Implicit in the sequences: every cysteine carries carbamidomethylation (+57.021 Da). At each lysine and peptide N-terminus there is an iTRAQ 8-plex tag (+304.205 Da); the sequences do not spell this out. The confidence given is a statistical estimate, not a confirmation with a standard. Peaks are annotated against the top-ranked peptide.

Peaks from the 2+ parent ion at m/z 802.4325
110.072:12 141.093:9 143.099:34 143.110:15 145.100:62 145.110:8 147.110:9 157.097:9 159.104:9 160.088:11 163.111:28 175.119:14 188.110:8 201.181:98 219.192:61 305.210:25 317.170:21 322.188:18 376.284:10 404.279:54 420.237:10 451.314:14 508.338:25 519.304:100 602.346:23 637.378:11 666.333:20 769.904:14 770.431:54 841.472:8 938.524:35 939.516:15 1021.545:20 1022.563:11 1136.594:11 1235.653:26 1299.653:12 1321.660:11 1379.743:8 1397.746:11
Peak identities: 305.210 is cleaved tag; 376.284 is a1; 404.279 is b1; 451.314 is y1; 508.338 is y2; 519.304 is b2; 637.378 is y3; 666.333 is b3; 770.431 is precursor-CH4SO 2+; 841.472 is y5; 938.524 is y6
Best hit: VDM[Oxidation]PGFEGK
Posterior probability: 99%
Modifications: oxidation on M3 | Chemical formula: C57[13C]14H114N16[15N]2O21S | Mass error: -2.0 ppm | Share of listed intensity explained: 37% | Cleavages seen: 7 of 8 | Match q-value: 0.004 | Protein match: Uncharacterized protein (C7M84_008331, A0A3R7QAY8) | Order not fixed by the main ion series: G5-F6

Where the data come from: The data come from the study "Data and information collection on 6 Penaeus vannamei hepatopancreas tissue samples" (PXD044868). The sample is from Penaeus vannamei. Recorded for this sample: material: hepatopancreas; treatment: white spot syndrome virus infection; time: 12 h post infection. Digestion enzyme: trypsin. Analysis was carried out on Q Exactive HF.